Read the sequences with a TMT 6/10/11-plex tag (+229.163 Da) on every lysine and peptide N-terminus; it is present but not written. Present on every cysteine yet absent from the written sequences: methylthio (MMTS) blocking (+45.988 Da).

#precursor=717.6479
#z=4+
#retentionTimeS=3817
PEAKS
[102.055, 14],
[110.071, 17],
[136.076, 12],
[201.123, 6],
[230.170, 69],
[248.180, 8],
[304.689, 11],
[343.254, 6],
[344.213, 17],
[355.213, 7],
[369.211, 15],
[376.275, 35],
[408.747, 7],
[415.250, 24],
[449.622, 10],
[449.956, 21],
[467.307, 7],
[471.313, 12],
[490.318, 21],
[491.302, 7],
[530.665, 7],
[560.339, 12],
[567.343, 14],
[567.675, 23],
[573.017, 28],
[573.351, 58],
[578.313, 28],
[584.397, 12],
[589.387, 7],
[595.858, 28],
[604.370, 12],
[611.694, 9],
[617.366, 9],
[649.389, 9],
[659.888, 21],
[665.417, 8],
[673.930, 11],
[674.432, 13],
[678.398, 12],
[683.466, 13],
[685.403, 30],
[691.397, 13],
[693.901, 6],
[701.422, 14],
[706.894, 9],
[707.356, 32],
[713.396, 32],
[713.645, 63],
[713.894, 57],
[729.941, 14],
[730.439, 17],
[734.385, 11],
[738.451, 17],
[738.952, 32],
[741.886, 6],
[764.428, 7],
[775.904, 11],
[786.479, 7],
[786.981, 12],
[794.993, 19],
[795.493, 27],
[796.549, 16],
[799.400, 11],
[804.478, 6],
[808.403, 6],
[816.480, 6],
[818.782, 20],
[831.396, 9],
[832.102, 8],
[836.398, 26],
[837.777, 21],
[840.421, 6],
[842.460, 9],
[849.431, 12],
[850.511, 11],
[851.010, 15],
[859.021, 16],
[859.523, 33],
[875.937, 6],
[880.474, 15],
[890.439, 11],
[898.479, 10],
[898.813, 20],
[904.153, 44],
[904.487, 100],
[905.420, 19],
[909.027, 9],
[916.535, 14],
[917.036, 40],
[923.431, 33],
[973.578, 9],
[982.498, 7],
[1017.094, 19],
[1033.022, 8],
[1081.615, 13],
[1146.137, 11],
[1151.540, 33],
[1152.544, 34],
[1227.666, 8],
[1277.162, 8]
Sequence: NAYEESLDQLETLKRENK 99%
Error: -0.7 ppm
Intensity explained: 46%
Fragment assignments:
ion	m/z
y1	376.275
y2	490.318
y7^2	673.930
y7^3	449.622
y8^2	738.451
y9^2	794.993
y10^2	859.021
y10^3	573.017
y11^2	916.535
b1	344.213
b2	415.250
b3	578.313
b4	707.356
b5	836.398
b6	923.431
b8	1151.540
y7-NH3^2	665.417
y8-NH3^2	729.941
y9-NH3^2	786.479
y10-NH3^2	850.511
b6-H2O	905.420
a5	808.403
p-NH3^4	713.396
immonium E	102.055
immonium Y	136.076
cleaved tag	230.170
y7^2 13C	674.432
p-NH3^4 13C	713.645
p-NH3^4 13C2	713.894
y8-NH3^2 13C	730.439
y9-NH3^2 13C	786.981
y9^2 13C	795.493
y10-NH3^2 13C	851.010
y10^2 13C	859.523
b8 13C	1152.544

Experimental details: The sample comes from Mus musculus. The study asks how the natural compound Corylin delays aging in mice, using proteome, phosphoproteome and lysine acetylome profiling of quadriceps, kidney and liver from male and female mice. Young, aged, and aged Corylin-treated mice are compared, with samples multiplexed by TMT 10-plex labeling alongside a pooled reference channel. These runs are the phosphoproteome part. Proteins were subjected to digestion with trypsin. The data come from Orbitrap Fusion Lumos.